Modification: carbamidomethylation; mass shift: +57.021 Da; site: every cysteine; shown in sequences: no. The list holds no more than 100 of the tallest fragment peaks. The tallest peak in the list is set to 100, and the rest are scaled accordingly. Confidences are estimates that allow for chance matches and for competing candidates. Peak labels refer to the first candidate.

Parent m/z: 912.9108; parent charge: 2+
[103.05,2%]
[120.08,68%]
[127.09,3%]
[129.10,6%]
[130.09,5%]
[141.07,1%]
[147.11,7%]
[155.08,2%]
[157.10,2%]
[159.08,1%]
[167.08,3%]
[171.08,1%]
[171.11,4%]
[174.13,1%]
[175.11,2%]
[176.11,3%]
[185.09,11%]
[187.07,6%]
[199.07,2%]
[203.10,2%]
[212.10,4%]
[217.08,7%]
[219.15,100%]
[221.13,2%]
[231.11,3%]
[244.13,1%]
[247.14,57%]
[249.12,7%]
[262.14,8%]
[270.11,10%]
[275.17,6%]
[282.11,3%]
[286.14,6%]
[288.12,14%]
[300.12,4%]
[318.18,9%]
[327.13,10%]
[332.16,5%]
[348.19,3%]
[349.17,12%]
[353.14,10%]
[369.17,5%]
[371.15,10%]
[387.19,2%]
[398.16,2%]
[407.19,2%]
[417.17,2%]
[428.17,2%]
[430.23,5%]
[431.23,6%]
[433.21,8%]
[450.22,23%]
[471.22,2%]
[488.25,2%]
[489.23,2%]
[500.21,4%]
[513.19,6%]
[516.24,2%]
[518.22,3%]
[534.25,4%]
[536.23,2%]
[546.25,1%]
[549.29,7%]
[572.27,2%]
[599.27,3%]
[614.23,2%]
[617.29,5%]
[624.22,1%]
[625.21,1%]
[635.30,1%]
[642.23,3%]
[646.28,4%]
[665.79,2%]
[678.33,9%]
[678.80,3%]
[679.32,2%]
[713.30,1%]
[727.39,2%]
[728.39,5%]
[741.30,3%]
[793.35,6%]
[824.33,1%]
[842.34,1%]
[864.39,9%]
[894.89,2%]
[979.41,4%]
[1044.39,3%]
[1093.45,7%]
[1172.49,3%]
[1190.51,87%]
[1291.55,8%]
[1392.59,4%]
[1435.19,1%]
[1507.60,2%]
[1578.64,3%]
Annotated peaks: 219.15 a2, 1190.51 y11, 120.08 imm. F, 247.14 b2, 450.22 y4, 288.12 internal ADT, 349.17 y3, 185.09 internal TT-H2O, 327.13 internal PND, 270.11 internal ADT-H2O, 864.39 y8, 678.33 y6, 318.18 b3, 433.21 b4, 1291.55 y12, 262.14 y2, 147.11 y1, 1093.45 y10, 217.08 internal DT, 549.29 y5, 187.07 internal AD, 286.14 internal VAD, 129.10 y1-H2O, 793.35 y7, 513.19 internal PNDAD, 130.09 y1-NH3, 617.29 b6-H2O, 646.28 y12^2, 979.41 y9, 212.10 internal PN, 171.11 internal VA, 1392.59 y13, 534.25 b5, 1172.49 y11-H2O, 642.23 internal PNDADE, 516.24 b5-H2O, 387.19 internal VADT, 428.17 internal TPND, 199.07 internal DT-H2O, 398.16 internal PNDA, 203.10 internal TT, 175.11 internal TT-CO, 635.30 b6, 244.13 y2-H2O, 159.08 internal AD-CO
Rank 1: FVADTTPNDADEVTSDK
Reliability: very strong, 99%
Intensity explained: 79%
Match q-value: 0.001
Residues the ladder does not order: F1-V2

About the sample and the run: Enzyme: trypsin. Run on Q Exactive. Fragment peaks have been charge-reduced to 1+ wherever their charge could be determined.